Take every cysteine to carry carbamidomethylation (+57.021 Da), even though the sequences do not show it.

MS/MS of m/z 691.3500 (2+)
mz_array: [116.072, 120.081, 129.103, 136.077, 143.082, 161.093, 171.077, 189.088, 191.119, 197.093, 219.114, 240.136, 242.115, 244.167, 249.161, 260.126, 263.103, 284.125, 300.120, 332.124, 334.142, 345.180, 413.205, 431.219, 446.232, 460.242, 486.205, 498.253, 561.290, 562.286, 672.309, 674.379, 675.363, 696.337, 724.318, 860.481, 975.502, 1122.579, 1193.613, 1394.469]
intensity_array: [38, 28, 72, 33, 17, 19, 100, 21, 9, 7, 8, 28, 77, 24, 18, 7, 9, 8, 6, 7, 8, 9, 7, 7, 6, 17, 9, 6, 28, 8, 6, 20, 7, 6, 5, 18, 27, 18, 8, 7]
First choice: STAFDSVLTSEKP
Confidence: confident
Modified residues: none
Molecular formula: C60H96N14O23
Intensity explained: 66%
Backbone bonds with an ion: 9 of 12
Taxon: Homo sapiens
Observed mass: 1380.685 Da
Fragment ions:
- y1, 116.07
- Imm-F, 120.08
- a2, 161.09
- b2-18, 171.08
- b2, 189.09
- internal-AF-28, 191.12
- internal-AF, 219.11
- b3-18, 242.12
- y2, 244.17
- b3, 260.13
- internal-FD, 263.10
- internal-AFD, 334.14
- internal-SEK, 345.18
- internal-LTSE, 431.22
- y4, 460.24
- y5, 561.29
- y6, 674.38
- y8, 860.48
- y9, 975.50
- y10, 1122.58
- y11, 1193.61

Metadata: The biological source of the sample is Homo sapiens. Peptides were fragmented with HCD.